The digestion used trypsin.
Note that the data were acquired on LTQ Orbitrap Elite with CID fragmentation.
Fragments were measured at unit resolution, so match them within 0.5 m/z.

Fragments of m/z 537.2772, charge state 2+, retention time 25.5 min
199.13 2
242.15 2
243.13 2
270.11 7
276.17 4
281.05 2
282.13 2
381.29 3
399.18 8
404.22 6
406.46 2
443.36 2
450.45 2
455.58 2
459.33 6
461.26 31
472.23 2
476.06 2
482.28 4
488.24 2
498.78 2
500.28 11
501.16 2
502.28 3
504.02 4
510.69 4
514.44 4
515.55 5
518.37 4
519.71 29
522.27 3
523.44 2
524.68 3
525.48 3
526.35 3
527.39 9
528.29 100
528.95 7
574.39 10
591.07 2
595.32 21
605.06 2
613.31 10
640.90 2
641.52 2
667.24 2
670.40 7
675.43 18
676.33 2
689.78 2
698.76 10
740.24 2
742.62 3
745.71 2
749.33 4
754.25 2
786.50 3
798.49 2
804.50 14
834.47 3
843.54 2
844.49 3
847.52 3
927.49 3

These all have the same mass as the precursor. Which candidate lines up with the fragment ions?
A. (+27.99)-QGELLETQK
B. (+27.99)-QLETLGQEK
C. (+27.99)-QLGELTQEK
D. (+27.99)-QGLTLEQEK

B
Matched b and y ion counts: 3 for A, 14 for B, 8 for C and 6 for D.

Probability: 90%
Labelled peaks: 242.15 a2 | 270.11 b2 | 276.17 y2 | 381.29 b3-H2O | 399.18 b3 | 404.22 y3 | 459.33 y8++ | 461.26 y4 | 472.23 a4 | 482.28 b4-H2O | 500.28 b4 | 501.16 b4 iso1 | 528.29 precursor-H2O++ | 574.39 y5 | 595.32 b5-H2O | 613.31 b5 | 670.40 b6 | 675.43 y6 | 676.33 y6 iso1 | 786.50 y7-H2O | 804.50 y7 | 927.49 b8